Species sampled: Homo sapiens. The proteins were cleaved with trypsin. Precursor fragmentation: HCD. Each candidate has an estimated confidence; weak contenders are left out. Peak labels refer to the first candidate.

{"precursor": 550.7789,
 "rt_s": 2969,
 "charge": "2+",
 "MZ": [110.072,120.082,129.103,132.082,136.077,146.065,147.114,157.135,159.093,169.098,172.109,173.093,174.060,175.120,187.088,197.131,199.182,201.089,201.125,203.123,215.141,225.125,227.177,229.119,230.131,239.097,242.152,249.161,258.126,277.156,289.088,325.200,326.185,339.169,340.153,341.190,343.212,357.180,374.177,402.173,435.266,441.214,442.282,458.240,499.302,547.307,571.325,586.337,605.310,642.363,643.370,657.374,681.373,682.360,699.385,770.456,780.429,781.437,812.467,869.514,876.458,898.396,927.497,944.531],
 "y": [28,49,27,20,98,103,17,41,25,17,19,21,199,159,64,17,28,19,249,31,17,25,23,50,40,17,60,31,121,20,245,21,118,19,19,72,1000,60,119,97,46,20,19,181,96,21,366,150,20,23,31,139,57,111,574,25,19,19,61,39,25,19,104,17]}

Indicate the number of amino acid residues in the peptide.
Number of residues: 9.

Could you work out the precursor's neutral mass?
(m/z − 1.00728) × 2 = 1099.543 Da.

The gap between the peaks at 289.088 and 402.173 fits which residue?
Between the peaks lies a gap of 113.085, matching leucine or isoleucine (L/I), for which the residue mass is 113.084.

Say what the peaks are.
y1 +R = 175.120; y3 +PA = 343.212; y4 +D = 458.240; y5 +L = 571.325; y6 +Q = 699.385; y7 +I = 812.467; y8 +D = 927.497; b1 +(ac)-M = 174.060; b2 +D = 289.088; b3 +I = 402.173; y3-18 = 325.200; y3-17 = 326.185; y4-17 = 441.214; y6-18 = 681.373; y6-17 = 682.360; y6-18^2 = 341.190; a1 = 146.065; a3 = 374.177; internal PA = 169.098; internal DI-28 = 201.125; internal DI = 229.119; internal IQ = 242.152; internal DIQ = 357.180

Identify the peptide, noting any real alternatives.
(ac)-MDIQLDPAR
Estimated probability: 99%

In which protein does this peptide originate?
Aminopeptidase O (AOPEP, Q8N6M6), residues 1 to 9.

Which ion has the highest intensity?
m/z 343.212 represents y3, namely the last 3 residues (PAR), charge 1+.